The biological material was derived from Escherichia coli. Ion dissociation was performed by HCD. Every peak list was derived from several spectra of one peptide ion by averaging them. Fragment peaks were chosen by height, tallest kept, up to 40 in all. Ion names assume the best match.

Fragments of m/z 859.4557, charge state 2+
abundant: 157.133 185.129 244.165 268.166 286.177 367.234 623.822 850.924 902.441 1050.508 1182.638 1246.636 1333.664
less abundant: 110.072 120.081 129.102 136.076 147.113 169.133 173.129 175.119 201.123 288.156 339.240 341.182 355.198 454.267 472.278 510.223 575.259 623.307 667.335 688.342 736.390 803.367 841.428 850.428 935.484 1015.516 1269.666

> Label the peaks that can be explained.
1246.636 = y11 | 268.166 = b3-H2O | 1333.664 = y12 | 286.177 = b3 | 1182.638 = y11-CH4SO | 185.129 = b2 | 367.234 = b4-H2O | 623.822 = y11^2+ | 157.133 = a2 | 1050.508 = y9 | 1269.666 = y12-CH4SO | 623.307 = y5 | 454.267 = b5-H2O | 129.102 = y1-H2O | 510.223 = y4 | 173.129 = int TV-CO | 935.484 = y8 | 201.123 = int TV | 288.156 = int TVS | 667.335 = y12^2+ | 147.113 = y1 | 472.278 = b5 | 736.390 = y6

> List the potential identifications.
{"ALTVSPVDAQIIDM[Oxidation]TK": 0.99}

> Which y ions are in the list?
y1, y4, y5, y6, y8, y9, y11 and y12.

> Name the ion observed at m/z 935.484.
m/z: 935.484 | Ion: y8 | Description: the last 8 residues (AQIIDMTK), charge 1+